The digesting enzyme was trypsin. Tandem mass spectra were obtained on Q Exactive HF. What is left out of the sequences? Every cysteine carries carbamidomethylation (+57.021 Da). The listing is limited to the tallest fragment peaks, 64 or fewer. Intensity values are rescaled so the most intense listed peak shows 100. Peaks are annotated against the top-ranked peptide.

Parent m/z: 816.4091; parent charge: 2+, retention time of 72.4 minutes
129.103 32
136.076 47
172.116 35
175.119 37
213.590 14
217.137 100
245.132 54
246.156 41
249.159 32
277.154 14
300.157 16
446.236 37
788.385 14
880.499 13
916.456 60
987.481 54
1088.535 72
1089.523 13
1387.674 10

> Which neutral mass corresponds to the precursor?
Take the m/z, subtract 1.00728, multiply what remains by 2, and you get 1630.804 Da.

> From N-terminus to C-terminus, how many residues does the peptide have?
Peptide length = 16 residues.

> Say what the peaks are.
175.119 [y1] | 217.137 [a2] | 245.132 [b2] | 246.156 [y2] | 300.157 [internal LAD] | 446.236 [y4] | 788.385 [y7] | 916.456 [y9] | 987.481 [y10] | 1088.535 [y11] | 1387.674 [y14]

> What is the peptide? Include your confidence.
MLADLTAGAVQDAEAR (very strong, 99%)